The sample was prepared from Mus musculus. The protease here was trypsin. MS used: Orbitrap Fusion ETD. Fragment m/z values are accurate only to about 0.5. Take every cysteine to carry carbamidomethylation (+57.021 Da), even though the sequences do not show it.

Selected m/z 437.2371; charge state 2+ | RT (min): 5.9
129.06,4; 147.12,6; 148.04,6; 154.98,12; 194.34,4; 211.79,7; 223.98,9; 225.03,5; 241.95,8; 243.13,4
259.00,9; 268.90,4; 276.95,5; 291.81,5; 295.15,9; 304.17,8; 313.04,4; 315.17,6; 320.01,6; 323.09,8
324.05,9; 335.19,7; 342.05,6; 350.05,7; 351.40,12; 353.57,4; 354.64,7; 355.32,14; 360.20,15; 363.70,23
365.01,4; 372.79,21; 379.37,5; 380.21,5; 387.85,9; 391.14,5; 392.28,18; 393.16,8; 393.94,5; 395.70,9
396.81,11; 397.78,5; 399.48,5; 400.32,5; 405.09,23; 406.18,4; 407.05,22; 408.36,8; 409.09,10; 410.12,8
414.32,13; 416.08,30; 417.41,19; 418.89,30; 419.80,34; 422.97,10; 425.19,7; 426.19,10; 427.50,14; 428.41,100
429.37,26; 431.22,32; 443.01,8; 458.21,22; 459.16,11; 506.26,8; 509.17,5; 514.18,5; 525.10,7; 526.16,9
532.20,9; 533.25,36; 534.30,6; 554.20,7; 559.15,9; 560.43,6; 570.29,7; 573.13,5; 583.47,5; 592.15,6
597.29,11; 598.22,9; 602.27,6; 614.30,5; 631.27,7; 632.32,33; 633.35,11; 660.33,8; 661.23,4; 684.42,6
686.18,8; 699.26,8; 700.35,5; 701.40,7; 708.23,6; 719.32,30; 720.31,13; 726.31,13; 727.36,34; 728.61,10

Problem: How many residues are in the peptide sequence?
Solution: Number of residues: 8.

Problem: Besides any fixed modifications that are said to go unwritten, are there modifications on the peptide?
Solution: No, nothing to report.

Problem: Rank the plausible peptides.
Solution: GPSVKKEE (99%)

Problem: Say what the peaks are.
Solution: 428.41 = precursor-H2O²⁺ | 533.25 = y4 | 632.32 = y5 | 719.32 = y6 | 405.09 = y3 | 360.20 = y6²⁺ | 720.31 = y6 M+1 | 726.31 = b7 | 154.98 = b2 | 597.29 = b6 | 633.35 = y5 M+1 | 259.00 = y2-H2O | 223.98 = b3-H2O | 241.95 = b3 | 323.09 = b4-H2O | 701.40 = y6-H2O | 148.04 = y1 | 534.30 = y4 M+1 | 708.23 = b7-H2O | 276.95 = y2 | 614.30 = y5-H2O | 406.18 = y3 M+1